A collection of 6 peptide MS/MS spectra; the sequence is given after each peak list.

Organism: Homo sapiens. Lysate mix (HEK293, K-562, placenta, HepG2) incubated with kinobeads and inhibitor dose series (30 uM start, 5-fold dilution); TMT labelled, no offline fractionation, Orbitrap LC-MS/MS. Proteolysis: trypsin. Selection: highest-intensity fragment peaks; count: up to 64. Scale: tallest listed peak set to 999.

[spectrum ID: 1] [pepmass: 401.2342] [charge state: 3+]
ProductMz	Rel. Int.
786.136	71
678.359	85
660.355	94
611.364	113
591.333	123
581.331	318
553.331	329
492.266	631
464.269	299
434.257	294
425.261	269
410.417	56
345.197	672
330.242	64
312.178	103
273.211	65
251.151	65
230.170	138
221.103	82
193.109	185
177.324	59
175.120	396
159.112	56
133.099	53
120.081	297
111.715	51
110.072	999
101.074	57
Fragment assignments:
110.072	H immonium
120.081	F immonium
175.120	y1
230.170	tag ion
251.151	int(LH)
312.178	y2
345.197	b1
425.261	y3
464.269	a2
492.266	b2
591.333	b3
611.364	y5
660.355	b4-H2O
678.359	b4
Suggested sequence: (tmt)-DFVSVLHR
Est. probability: 99%
Next best: none found
Protein match: Cholesterol side-chain cleavage enzyme, mitochondrial (CYP11A1, P05108) | Taxon: Homo sapiens

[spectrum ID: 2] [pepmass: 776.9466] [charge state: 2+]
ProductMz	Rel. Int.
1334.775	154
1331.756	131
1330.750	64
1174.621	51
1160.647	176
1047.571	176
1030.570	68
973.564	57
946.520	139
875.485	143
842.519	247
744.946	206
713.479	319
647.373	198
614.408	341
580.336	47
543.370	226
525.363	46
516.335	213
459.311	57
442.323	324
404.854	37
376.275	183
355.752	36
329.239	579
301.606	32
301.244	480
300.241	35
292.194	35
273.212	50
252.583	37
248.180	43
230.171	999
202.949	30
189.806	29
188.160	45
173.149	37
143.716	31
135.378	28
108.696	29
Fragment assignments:
230.171	tag ion
301.244	a1
329.239	b1
376.275	y1
442.323	b2
459.311	y2-CH4SO
516.335	y3-CH4SO
525.363	b3-H2O
543.370	b3
580.336	y3
614.408	b4
647.373	y4-CH4SO
713.479	b5
744.946	p-CH4SO++
842.519	b6
875.485	y6-CH4SO
946.520	y7-CH4SO
973.564	b7
1030.570	b8
1047.571	y8-CH4SO
Suggested sequence: (tmt)-VLTAVEMGM(ox)K(tmt)
Est. probability: 99%
Next best: none found
Protein match: Serine/threonine-protein kinase RIO2 (RIOK2, Q9BVS4) | Taxon: Homo sapiens

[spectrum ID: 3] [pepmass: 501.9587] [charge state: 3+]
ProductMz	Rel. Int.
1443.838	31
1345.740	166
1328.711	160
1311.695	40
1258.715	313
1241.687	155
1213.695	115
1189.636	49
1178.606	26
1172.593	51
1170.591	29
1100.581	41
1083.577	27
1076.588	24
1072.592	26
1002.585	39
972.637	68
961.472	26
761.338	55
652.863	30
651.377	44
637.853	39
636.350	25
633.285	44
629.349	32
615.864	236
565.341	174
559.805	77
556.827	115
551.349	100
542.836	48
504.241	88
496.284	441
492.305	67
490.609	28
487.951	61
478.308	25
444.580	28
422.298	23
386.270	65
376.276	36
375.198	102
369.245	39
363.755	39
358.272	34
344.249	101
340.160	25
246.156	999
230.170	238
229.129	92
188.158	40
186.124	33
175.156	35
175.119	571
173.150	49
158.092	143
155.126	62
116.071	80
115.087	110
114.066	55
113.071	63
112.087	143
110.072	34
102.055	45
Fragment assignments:
102.055	E immonium
112.087	R-NH3 immonium
158.092	y1-NH3
175.119	y1
229.129	y2-NH3
230.170	tag ion
246.156	y2
363.755	b2-NH3++
375.198	y3
386.270	b1
492.305	b4-NH3++
496.284	p-NH3+++
504.241	y4
556.827	b5-NH3++
559.805	y7++
565.341	b5++
633.285	y5
761.338	y6
1100.581	y7-H2O
1241.687	b6-NH3
1258.715	b6
Suggested sequence: (tmt)-RK(tmt)QEEEAR
Est. probability: 99%
Next best: none found

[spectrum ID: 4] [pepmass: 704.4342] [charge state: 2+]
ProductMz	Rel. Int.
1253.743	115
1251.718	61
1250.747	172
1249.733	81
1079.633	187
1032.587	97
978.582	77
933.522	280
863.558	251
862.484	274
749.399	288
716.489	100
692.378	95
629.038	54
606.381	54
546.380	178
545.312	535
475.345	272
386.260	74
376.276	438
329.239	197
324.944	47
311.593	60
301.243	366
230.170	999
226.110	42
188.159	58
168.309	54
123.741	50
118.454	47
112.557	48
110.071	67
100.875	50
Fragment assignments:
230.170	tag ion
301.243	a1
329.239	b1
376.276	y1
475.345	y2
545.312	b3
546.380	y3
692.378	b4
716.489	y5
749.399	b5
862.484	b6
863.558	y6
933.522	b7
978.582	y7
1032.587	b8
1079.633	y8
Suggested sequence: (tmt)-VTDFGLAVK(tmt)
Est. probability: 99%
Next best: none found
Protein match: Serine/threonine-protein kinase 33 (STK33, Q9BYT3) | Taxon: Homo sapiens

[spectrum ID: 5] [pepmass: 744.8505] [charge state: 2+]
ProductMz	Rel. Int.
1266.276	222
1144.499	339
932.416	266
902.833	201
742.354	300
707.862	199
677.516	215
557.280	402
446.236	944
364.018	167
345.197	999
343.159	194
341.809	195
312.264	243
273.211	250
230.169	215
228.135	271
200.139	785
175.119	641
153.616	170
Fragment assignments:
175.119	y1
230.169	tag ion
345.197	b1
446.236	y4
557.280	b3
742.354	b5
932.416	y8
1144.499	y10
Suggested sequence: (tmt)-DPDANWDSPSR
Est. probability: 99%
Next best: none found
Protein match: AF4/FMR2 family member 4 (AFF4, Q9UHB7) | Taxon: Homo sapiens

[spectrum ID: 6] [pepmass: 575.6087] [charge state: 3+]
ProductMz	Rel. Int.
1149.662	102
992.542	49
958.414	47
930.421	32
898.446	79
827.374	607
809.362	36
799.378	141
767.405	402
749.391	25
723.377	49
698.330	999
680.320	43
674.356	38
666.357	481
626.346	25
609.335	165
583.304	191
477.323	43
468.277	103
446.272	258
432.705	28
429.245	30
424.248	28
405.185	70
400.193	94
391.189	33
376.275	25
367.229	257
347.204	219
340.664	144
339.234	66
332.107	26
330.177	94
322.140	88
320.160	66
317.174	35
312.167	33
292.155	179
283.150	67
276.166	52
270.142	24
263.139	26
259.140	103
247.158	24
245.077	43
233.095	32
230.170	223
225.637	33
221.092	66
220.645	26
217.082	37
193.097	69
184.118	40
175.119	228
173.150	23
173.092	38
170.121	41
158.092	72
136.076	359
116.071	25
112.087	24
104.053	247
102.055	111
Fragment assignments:
102.055	E immonium
104.053	M immonium
112.087	R-NH3 immonium
136.076	Y immonium
158.092	y1-NH3
173.092	int(AT)
175.119	y1
184.118	b1++
193.097	int(GY-CO)
217.082	int(TD)
221.092	int(GY)
225.637	b2-H2O++
230.170	tag ion
233.095	int(MT)
245.077	int(DE)
259.140	y2-NH3
263.139	int(YV)
276.166	y2
283.150	b3-H2O++
292.155	b3++
320.160	int(GYV)
322.140	int(TGY)
330.177	y3-NH3
332.107	int(TDD)
339.234	a1
340.664	b4-H2O++
347.204	y3
367.229	b1
405.185	b5-H2O++
429.245	y4-NH3
446.272	y4
468.277	b2
583.304	b3
609.335	y5
666.357	y6
680.320	b4-H2O
698.330	b4
749.391	y7-H2O
767.405	y7
799.378	a5
809.362	b5-H2O
827.374	b5
898.446	y8
930.421	a6
958.414	b6
Suggested sequence: (tmt)-HTDDEMTGYVATR
Est. probability: 99%
Next best: none found
Protein match: Mitogen-activated protein kinase 14 (MAPK14, Q16539) | Taxon: Homo sapiens